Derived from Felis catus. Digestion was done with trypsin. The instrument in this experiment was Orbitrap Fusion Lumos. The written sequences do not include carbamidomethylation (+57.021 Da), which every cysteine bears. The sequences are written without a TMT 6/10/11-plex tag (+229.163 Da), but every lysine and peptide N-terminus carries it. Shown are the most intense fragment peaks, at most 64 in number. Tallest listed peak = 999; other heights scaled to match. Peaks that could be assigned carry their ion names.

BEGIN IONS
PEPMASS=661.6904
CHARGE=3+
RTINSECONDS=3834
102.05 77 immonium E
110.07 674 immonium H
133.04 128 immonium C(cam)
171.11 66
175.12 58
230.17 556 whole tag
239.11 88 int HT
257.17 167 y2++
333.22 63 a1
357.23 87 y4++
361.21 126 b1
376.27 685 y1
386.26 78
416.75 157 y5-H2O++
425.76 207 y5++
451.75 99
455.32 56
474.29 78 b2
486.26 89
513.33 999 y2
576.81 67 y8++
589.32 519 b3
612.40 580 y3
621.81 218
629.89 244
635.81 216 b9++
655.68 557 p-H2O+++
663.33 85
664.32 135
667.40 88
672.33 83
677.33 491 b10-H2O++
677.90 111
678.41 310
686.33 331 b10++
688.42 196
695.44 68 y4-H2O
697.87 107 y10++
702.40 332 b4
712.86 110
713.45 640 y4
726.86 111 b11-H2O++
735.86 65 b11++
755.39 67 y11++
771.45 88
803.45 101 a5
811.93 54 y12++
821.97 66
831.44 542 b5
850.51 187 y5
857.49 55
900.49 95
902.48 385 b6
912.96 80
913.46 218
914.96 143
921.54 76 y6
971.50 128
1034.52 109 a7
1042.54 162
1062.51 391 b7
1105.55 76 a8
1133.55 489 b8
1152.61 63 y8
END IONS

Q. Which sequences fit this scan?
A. MIDIEACAHTVHK
ID confidence: confident

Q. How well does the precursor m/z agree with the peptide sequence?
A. The theoretical m/z is 661.6901, which gives an error of +0.5 ppm.

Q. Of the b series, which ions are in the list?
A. b1, b2, b3, b4, b5, b6, b7, b8, b9, b10 and b11.

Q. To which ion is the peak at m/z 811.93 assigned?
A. The peak at m/z 811.93 is y12++: the last 12 residues (IDIEACAHTVHK), charge 2+.